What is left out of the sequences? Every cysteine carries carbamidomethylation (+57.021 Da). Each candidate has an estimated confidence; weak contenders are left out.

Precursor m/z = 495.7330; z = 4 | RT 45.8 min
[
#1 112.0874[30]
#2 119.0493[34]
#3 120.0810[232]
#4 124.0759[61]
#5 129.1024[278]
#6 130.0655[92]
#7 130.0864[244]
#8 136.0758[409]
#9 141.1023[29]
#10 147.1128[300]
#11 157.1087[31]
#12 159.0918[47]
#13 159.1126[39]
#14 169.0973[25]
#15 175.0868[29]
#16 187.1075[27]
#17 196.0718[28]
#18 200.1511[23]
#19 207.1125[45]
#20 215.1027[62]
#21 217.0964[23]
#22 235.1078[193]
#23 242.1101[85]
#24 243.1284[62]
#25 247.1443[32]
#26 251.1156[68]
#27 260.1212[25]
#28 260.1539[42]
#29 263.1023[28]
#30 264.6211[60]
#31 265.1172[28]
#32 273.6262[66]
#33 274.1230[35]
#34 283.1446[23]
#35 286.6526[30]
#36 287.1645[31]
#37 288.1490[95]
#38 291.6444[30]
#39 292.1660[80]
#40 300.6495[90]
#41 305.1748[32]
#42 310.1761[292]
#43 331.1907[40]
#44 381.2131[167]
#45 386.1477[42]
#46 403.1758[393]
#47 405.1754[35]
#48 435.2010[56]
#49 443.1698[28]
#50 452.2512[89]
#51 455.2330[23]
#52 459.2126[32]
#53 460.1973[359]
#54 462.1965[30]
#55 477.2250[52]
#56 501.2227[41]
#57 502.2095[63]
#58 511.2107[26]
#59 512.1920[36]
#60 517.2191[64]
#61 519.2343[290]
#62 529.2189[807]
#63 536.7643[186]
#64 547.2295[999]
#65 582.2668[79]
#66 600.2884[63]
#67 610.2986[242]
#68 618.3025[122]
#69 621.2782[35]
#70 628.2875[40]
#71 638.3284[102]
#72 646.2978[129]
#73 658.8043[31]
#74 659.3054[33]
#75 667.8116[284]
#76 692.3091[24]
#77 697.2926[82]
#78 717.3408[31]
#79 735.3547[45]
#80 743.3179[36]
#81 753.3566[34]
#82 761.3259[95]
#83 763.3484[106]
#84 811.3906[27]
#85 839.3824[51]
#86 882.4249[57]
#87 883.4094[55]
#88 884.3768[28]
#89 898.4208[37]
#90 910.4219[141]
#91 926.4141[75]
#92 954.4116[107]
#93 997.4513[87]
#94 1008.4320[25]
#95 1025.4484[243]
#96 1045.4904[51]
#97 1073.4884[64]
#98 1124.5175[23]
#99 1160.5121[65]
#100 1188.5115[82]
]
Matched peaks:
b5	547.2295
b5-H2O	529.2189
imm. Y	136.0758
b3	403.1758
b4	460.1973
y1	147.1128
y2	310.1761
a5	519.2343
y10^2	667.8116
y1-H2O	129.1024
y1-NH3	130.0864
y9^2	610.2986
imm. F	120.0810
internal-AY	235.1078
y8^2	536.7643
y3	381.2131
b6	646.2978
a6	618.3025
y5	638.3284
b2	288.1490
b7	761.3259
y4	452.2512
y2-H2O	292.1660
internal-DFYR	582.2668
internal-VD	215.1027
internal-YRD	435.2010
imm. W	159.0918
internal-AY-CO	207.1125
a2	260.1539
b3-NH3	386.1477
b6-H2O	628.2875
internal-SV-CO	159.1126
b7-H2O	743.3179
internal-YRDW	621.2782
y6	753.3566
y10-NH3^2	659.3054
y10-H2O^2	658.8043
y11^2	717.3408
imm. R-NH3	112.0874
internal-DF	263.1023
b4-NH3	443.1698
internal-SV	187.1075
internal-SV-H2O	169.0973
y7^2	455.2330
Putative peptide: RMDGSVDFYRDWAAYK
Conf.: 99%
Modifications: none
Elemental formula: C89H126N24O26S
Mass error: +1.7 ppm
Matched intensity: 71%
Bond coverage: 14 of 15
Protein match: Ficolin-1 (FCN1, O00602)
Location: 161-176
Species: Homo sapiens
Residues whose order the peaks leave open: R1-M2

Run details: The sample is from Homo sapiens. Peptides were generated by digestion with trypsin. Fragmentation method: HCD.